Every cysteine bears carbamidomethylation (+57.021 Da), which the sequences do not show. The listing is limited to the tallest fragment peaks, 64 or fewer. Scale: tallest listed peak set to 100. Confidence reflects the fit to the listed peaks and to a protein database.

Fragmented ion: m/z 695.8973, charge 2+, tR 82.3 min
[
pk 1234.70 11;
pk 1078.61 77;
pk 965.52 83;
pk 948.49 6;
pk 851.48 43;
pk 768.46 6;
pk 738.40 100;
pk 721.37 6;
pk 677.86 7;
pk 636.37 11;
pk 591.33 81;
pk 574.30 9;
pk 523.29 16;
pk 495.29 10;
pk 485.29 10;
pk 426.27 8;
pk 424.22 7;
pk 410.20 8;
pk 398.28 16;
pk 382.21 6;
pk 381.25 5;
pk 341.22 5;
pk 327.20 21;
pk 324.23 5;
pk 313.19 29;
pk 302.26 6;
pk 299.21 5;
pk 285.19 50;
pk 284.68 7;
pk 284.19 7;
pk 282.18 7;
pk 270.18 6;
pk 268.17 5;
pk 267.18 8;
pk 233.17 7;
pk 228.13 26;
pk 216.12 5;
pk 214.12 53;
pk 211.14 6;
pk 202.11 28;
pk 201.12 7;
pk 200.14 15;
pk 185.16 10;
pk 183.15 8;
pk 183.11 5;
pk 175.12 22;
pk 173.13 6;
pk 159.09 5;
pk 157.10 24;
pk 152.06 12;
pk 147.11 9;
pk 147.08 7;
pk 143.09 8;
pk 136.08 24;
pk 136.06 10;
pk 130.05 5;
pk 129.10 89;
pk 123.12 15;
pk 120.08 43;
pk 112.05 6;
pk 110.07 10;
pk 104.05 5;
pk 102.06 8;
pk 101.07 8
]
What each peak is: immonium F = 120.08 | a(2) = 129.10 | immonium Y = 136.08 | b(2) = 157.10 | y(1) = 175.12 | int. LN-CO = 200.14 | b(3) = 214.12 | int. LN = 228.13 | int. GVL = 270.18 | a(4) = 285.19 | b(4) = 313.19 | int. VLN = 327.20 | int. LNI = 341.22 | a(5) = 398.28 | b(5) = 426.27 | b(6)-NH3 = 523.29 | y(5)-NH3 = 574.30 | y(5) = 591.33 | b(7)-NH3 = 636.37 | y(6)-NH3 = 721.37 | y(6) = 738.40 | y(7) = 851.48 | y(8)-NH3 = 948.49 | y(8) = 965.52 | y(9) = 1078.61 | y(11) = 1234.70
Candidate peptides: {"GVGVLNIFPGYVR": 0.99}
PTMs: none | Elemental formula: C66H103N17O16 | Explained intensity: 75% | Bond coverage: 8 of 12

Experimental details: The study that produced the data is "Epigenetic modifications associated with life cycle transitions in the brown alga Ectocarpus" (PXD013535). The sample under study is from Ectocarpus siliculosus. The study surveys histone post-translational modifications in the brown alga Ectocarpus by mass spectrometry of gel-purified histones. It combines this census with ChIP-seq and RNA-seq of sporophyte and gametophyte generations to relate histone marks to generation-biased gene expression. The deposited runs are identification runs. Recorded for this sample: strain: Ec32; material: histones from isolated nuclei; extract: acid-extracted histones, SDS-PAGE gel band, protease digest. The digestion used trypsin. Peptides were fragmented with HCD and the spectra were recorded on Q Exactive HF-X.